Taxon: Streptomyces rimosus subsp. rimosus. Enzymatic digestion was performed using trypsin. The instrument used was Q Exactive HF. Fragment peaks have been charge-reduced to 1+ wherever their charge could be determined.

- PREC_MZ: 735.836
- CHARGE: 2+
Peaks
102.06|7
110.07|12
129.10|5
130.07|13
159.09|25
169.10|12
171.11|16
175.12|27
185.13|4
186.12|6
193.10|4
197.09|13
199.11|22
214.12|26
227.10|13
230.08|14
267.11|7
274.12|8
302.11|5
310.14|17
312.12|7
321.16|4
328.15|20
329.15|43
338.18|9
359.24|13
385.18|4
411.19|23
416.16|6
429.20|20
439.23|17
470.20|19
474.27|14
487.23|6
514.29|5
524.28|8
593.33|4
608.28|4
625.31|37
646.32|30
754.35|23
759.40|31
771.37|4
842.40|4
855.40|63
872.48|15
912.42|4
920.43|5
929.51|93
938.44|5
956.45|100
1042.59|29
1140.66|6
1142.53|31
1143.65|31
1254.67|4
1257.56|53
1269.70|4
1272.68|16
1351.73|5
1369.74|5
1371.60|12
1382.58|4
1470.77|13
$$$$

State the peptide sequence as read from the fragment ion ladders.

The precursor at m/z 735.836 with charge 2+ has a neutral mass of 1469.657 Da.

Stepping through the y ions from the C-terminus, beginning from water plus a proton (19.018):
y1 175.12: +156.10 = R
y2 338.18: +163.06 = Y
y3 439.23: +101.05 = T
y4 625.31: +186.08 = W
y5 754.35: +129.04 = E
y6 855.40: +101.05 = T
y7 956.45: +101.05 = T
y8 1142.53: +186.08 = W
y9 1257.56: +115.03 = D
y10 1371.60: +114.04 = N
From the last y ion to the intact peptide (MH+): 99.06 = V

The b-ion series, read from the N-terminus, with a start of 1.007 (one proton):
b2 214.12: +213.11 = a gap (could be G + R, or N + V, in either order)
b3 329.15: +115.03 = D

The peptide in the match is VNDWTTEWTYR, at 1469.658 Da by calculation.

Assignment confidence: secure, 99%
Explained peaks: 956.45 = y(7)+, 855.40 = y(6)+, 1257.56 = y(9)+, 329.15 = b(3)+, 625.31 = y(4)+, 1142.53 = y(8)+, 175.12 = y(1)+, 214.12 = b(2)+, 159.09 = imm W, 754.35 = y(5)+, 439.23 = y(3)+, 230.08 = ND internal, 197.09 = b(2)-NH3+, 1371.60 = y(10)+, 338.18 = y(2)+, 274.12 = DW-CO internal, 102.06 = imm E, 312.12 = b(3)-NH3+, 416.16 = NDW internal, 186.12 = a(2)+, 938.44 = y(7)-H2O+, 302.11 = DW internal, 608.28 = y(4)-NH3+, 321.16 = y(2)-NH3+